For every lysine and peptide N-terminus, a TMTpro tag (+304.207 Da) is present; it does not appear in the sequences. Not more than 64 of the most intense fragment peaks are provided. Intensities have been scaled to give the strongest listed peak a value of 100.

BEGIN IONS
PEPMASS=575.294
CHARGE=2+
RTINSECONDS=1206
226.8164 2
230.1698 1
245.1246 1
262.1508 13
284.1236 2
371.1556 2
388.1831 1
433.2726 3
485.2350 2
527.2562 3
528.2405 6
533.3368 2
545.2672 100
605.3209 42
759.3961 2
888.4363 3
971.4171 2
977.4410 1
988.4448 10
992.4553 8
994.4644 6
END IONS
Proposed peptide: QGDPGESR (confident)
Chemical formula: C40[13C]7H77N13[15N]2O18; Calculated monoisotopic mass: 1148.5747 Da; Matched intensity: 83%; Organism: Bdellovibrio bacteriovorus; Order not shown by the fragments: G2-D3, P4-G5, S7-R8
What each peak is:
y(2) +SR	262.1508
y(5) +PGE	545.2672
b(1) +Q	433.2726
b(3) +GD	605.3209
b(5) +PG	759.3961
b(6) +E	888.4363
y(2)-NH3	245.1246
y(5)-H2O	527.2562
y(5)-NH3	528.2405
internal-PGE	284.1236
internal-PGES	371.1556

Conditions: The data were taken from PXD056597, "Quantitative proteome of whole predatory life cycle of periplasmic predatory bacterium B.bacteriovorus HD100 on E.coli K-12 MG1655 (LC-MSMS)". The analysed material came from Bdellovibrio bacteriovorus HD100. Cell pellets boiled in SDS/DTT, SP3 cleanup, trypsin digestion, TMTpro 18-plex labelling with pooled reference, high-pH reversed-phase prefractionation into 9 pools, nano-LC C18 DDA on Orbitrap with HCD. Sample conditions: strain: HD100 and K-12 MG1655; material: cell pellet; genotype: wild type; medium: Ca/HEPES buffer. Digestion of the proteins employed trypsin. The mass spectrometer used for acquisition was Orbitrap Fusion Lumos.